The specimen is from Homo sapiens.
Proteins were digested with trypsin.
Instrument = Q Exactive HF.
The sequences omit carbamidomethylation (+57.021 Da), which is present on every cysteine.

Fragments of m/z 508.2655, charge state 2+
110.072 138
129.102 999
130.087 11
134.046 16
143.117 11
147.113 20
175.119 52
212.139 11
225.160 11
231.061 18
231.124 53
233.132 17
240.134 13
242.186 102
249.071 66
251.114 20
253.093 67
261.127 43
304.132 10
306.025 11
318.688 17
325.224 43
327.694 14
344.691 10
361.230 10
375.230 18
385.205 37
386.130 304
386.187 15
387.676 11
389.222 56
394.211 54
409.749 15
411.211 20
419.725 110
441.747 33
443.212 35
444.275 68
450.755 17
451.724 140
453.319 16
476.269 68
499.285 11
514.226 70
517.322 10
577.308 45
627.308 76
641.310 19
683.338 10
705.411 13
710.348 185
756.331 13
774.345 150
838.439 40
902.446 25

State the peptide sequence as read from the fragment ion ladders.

The precursor ion (m/z 508.2655, charge 2+) has a neutral mass of 1014.516 Da.

In the y series, reading runs from the C-terminus and begins at water plus a proton (19.018):
y1 134.046: +115.028 = D
y2 249.071: +115.025 = D
y3 386.130: +137.059 = H
y4 514.226: +128.096 = K
y5 627.308: +113.082 = L/I
y6 774.345: +147.037 = M(+15.99)
y7 902.446: +128.101 = K
Going from the last y ion to the whole peptide (MH+): 113.08 = L/I

The b series is read from the N-terminus and starts from a proton (1.007):
b2 242.186: +241.179 = a gap, perhaps K + L/I
b3 389.222: +147.036 = M(+15.99)

The sequence assigned to this spectrum is IKM[Oxidation]LKHDD, and its computed mass is 1014.517 Da. The steps do not tell L from I, so the letters chosen there are not shown by the ladders.

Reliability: 99%
Ion assignments: y1 134.046, y2 249.071, y3 386.130, y4 514.226, y5 627.308, y6 774.345, y6^2 387.676, y7 902.446, y7^2 451.724, b2 242.186, b3 389.222, b7^2 441.747, y2-H2O 231.061, y6-CH4SO 710.348, y6-H2O 756.331, y7-CH4SO 838.439, y7-CH4SO^2 419.725, y7-NH3^2 443.212, b2-NH3 225.160, b3-CH4SO 325.224, b6-H2O^2 375.230, a3 361.230, precursor-CH4SO^2 476.269, imm. H 110.072